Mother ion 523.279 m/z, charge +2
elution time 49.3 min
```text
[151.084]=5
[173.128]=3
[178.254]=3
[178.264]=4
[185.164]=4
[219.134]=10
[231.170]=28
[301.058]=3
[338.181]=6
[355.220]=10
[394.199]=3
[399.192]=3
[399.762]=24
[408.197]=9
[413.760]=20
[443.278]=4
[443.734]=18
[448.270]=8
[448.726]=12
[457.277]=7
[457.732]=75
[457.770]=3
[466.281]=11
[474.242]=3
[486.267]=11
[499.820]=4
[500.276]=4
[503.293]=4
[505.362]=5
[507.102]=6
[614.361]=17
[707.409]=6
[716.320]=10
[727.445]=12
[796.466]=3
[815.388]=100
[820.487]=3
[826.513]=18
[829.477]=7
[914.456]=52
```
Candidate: SEEDRVVVI
ID confidence: 75%
Alternatives: DTNQEKVVI - 20%
More than one sequence is compatible with the scan.
Interpreted peaks (top candidate):
```text
[151.084]=5 ?
[173.128]=3 ?
[178.254]=3 ?
[178.264]=4 ?
[185.164]=4 ?
[219.134]=10 ?
[231.170]=28 y2
[301.058]=3 ?
[338.181]=6 ?
[355.220]=10 ?
[394.199]=3 ?
[399.192]=3 b7-18(2+)
[399.762]=24 ?
[408.197]=9 b7(2+)
[413.760]=20 ?
[443.278]=4 ?
[443.734]=18 ?
[448.270]=8 ?
[448.726]=12 b8-18(2+)
[457.277]=7 ?
[457.732]=75 b8(2+)
[457.770]=3 ?
[466.281]=11 ?
[474.242]=3 ?
[486.267]=11 ?
[499.820]=4 ?
[500.276]=4 ?
[503.293]=4 ?
[505.362]=5 ?
[507.102]=6 ?
[614.361]=17 ?
[707.409]=6 ?
[716.320]=10 b6
[727.445]=12 ?
[796.466]=3 ?
[815.388]=100 b7
[820.487]=3 ?
[826.513]=18 ?
[829.477]=7 y7
[914.456]=52 b8
```
Likely also present: RESIKLVSI/2 at m/z 522.82, with 219.134 [y2]; 486.267 [b4]; 614.361 [b5]; 727.445 [b6]; 826.513 [b7]

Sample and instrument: The sample was sourced from Homo sapiens. Recorded for this sample: material: brain tumor tissue; clinical group: medulloblastoma; extract: HLA class I immunoprecipitation (W6/32). These peptides were analyzed without prior protease digestion. Setup: Orbitrap Fusion Lumos, CID.